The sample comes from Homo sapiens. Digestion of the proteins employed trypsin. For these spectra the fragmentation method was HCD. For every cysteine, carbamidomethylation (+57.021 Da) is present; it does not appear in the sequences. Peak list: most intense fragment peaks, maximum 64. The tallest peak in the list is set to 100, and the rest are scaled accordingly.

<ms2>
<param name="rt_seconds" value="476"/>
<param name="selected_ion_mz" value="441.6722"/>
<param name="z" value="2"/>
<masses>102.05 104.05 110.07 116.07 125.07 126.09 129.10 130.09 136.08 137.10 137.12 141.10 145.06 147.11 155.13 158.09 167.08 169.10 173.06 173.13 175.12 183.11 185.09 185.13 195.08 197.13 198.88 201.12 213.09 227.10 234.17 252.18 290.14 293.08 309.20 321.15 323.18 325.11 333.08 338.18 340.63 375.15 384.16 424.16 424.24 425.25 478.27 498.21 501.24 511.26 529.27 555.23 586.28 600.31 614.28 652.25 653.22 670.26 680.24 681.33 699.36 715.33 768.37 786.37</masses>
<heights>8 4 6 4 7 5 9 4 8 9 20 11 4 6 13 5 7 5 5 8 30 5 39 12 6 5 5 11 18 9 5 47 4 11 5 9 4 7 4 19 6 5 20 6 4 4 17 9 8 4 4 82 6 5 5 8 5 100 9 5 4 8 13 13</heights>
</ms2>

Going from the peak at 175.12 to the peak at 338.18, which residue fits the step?
It works out to 163.06, which fits tyrosine (Y) (residue mass 163.06).

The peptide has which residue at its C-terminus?
Arginine (R).

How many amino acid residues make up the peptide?
7 residues in total.

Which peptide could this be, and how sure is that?
DPDGCYR
Reliability: confident, 99%
Competing matches: none

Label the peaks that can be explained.
y5	670.26
y4	555.23
a2	185.09
y1	175.12
y6++	384.16
y2	338.18
b2	213.09
y2-NH3	321.15
y3	498.21
immonium Y	136.08
y5-H2O	652.25
b2-H2O	195.08
y6-H2O++	375.15
int(DG)	173.06
y1-NH3	158.09
int(DGC)	333.08
int(DG-CO)	145.06

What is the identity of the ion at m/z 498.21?
m/z 498.21 represents y3, namely the last 3 residues (CYR), charge 1+.